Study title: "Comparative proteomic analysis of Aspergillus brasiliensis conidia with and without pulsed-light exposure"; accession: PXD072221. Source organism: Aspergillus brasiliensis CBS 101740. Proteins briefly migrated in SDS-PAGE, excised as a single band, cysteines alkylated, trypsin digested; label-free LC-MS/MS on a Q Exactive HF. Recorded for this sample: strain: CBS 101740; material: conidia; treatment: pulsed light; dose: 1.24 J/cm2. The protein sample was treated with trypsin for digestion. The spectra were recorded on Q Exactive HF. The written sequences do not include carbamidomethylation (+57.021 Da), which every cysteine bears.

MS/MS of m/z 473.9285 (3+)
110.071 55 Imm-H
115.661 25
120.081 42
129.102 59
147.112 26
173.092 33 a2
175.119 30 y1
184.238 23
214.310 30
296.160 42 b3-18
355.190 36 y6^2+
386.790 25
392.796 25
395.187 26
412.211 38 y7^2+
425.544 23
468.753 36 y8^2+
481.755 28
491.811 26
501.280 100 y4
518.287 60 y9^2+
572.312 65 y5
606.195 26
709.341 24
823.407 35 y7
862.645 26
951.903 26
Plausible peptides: {"EALAVINHAPTQR": "99%"}
Precursor mass error: +0.5 ppm
Cleavages seen: 7 of 12
Protein: RCC1-like domain-containing protein (ASPBRDRAFT_38459, A0A1L9UWJ0)
Neutral mass: 1418.764 Da
Residues whose order the peaks leave open: E1-A4, P10-Q12